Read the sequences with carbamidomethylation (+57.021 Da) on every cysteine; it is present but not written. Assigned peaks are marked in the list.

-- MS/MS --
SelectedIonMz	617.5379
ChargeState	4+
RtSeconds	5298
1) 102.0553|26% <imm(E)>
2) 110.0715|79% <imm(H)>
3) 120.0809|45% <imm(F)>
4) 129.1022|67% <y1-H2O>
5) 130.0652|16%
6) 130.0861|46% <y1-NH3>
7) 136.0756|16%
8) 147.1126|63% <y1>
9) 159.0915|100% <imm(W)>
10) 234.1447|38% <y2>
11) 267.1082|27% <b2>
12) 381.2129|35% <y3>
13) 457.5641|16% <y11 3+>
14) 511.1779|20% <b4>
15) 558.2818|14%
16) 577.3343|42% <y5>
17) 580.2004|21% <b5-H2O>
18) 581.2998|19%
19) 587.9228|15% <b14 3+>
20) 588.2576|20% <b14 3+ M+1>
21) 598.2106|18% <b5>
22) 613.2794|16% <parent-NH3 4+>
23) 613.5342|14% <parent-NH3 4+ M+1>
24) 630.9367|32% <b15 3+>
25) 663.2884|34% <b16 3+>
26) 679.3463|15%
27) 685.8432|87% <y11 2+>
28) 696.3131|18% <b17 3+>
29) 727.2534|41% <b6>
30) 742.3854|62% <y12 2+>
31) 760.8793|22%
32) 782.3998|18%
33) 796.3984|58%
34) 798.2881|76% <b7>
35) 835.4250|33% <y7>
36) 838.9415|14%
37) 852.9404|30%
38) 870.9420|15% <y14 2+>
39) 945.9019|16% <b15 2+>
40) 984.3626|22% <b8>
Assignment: HEDESEAWLHRQNEEPVFSK (confidence 99%)
Modifications: none
Elemental formula: C107H155N31O37
Monoisotopic mass: 2466.1200 Da
Precursor mass error: +1.0 ppm
Explained intensity: 84%
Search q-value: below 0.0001
Protein match: A-type potassium channel modulatory protein DPP6 (DPP6, P42658)
Species: Homo sapiens
Stretches of unproven order: H1-E2, D3-E4, H10-N13

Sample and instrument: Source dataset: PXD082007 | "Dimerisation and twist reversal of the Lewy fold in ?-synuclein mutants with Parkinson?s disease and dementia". Biological source: Homo sapiens. Sample conditions: material: brain; extract: sarkosyl-insoluble fraction; clinical group: Parkinson's disease; method: label-free LC-MS/MS, Q Exactive Plus. The digesting enzyme was trypsin. MS/MS fragmentation: HCD.